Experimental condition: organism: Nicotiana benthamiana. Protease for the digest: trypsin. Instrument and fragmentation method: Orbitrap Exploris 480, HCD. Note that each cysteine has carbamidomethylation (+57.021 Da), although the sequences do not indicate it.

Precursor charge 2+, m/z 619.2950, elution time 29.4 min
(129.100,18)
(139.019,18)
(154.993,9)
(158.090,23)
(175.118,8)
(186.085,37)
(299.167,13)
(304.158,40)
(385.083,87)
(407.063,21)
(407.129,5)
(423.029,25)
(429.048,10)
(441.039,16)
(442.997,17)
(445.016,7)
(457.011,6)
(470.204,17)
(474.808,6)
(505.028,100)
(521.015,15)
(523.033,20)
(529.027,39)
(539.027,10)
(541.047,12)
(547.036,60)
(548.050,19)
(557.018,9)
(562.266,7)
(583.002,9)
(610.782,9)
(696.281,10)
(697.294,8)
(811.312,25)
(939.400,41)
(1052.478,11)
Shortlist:
1) NAIKDNYDER - firm, 99%
Modified residues: none
Backbone bonds with an ion: 7 of 9
Neutral mass: 1236.575 Da
Interpreted peaks:
(129.100,18) "unassigned"
(139.019,18) "unassigned"
(154.993,9) "unassigned"
(158.090,23) "a2"
(175.118,8) "y1"
(186.085,37) "b2"
(299.167,13) "b3"
(304.158,40) "y2"
(385.083,87) "unassigned"
(407.063,21) "unassigned"
(407.129,5) "unassigned"
(423.029,25) "unassigned"
(429.048,10) "unassigned"
(441.039,16) "unassigned"
(442.997,17) "unassigned"
(445.016,7) "unassigned"
(457.011,6) "unassigned"
(470.204,17) "y7^2"
(474.808,6) "unassigned"
(505.028,100) "unassigned"
(521.015,15) "unassigned"
(523.033,20) "unassigned"
(529.027,39) "unassigned"
(539.027,10) "unassigned"
(541.047,12) "unassigned"
(547.036,60) "unassigned"
(548.050,19) "unassigned"
(557.018,9) "unassigned"
(562.266,7) "y9^2"
(583.002,9) "unassigned"
(610.782,9) "unassigned"
(696.281,10) "y5"
(697.294,8) "unassigned"
(811.312,25) "y6"
(939.400,41) "y7"
(1052.478,11) "y8"